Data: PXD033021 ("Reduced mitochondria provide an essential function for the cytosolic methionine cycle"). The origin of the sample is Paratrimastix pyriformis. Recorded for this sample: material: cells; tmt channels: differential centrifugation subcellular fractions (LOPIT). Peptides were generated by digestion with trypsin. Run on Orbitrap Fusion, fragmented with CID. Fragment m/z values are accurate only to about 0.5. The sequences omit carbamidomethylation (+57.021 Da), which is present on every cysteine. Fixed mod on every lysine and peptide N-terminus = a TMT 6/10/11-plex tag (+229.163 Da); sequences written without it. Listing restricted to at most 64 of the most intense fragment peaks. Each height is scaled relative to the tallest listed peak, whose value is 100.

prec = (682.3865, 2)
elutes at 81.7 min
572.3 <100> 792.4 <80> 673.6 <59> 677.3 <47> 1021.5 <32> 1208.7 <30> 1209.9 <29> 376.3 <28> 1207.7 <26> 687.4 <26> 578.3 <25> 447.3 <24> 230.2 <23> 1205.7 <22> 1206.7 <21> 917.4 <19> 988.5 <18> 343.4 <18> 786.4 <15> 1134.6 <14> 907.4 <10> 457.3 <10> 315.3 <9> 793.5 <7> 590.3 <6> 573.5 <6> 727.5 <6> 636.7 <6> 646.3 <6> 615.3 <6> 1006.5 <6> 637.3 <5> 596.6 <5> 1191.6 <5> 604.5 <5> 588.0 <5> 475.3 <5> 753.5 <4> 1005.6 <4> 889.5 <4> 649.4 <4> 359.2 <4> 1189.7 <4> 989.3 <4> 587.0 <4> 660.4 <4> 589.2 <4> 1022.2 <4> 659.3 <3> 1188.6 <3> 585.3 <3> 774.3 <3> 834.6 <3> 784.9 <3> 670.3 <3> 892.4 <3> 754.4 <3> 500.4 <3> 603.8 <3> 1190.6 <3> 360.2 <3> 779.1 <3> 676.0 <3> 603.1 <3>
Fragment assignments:
| m/z | ion |
|---|---|
| 376.3 | y1+ |
| 447.3 | y2+ |
| 578.3 | y3+ |
| 677.3 | y4+ |
| 792.4 | y5+ |
| 907.4 | y6+ |
| 1021.5 | y7+ |
| 343.4 | b1+ |
| 457.3 | b2+ |
| 572.3 | b3+ |
| 687.4 | b4+ |
| 786.4 | b5+ |
| 917.4 | b6+ |
| 988.5 | b7+ |
| 359.2 | y1-NH3+ |
| 660.4 | y4-NH3+ |
| 774.3 | y5-H2O+ |
| 670.3 | b4-NH3+ |
| 315.3 | a1+ |
| 673.6 | parent-H2O++ |
| 793.5 | y5+ iso1 |
| 989.3 | b7+ iso1 |
Proposed peptides:
  LNDDVMAK (confidence 0.99)
PTMs: only the fixed ones; Calculated mass: 1362.7583 Da; Intensity explained: 64%; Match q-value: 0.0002; Protein: WWE domain-containing protein (PAPYR_11311, A0ABQ8U887); Taxon: Paratrimastix pyriformis; Observed mass: 1362.758 Da; Order taken from the database: none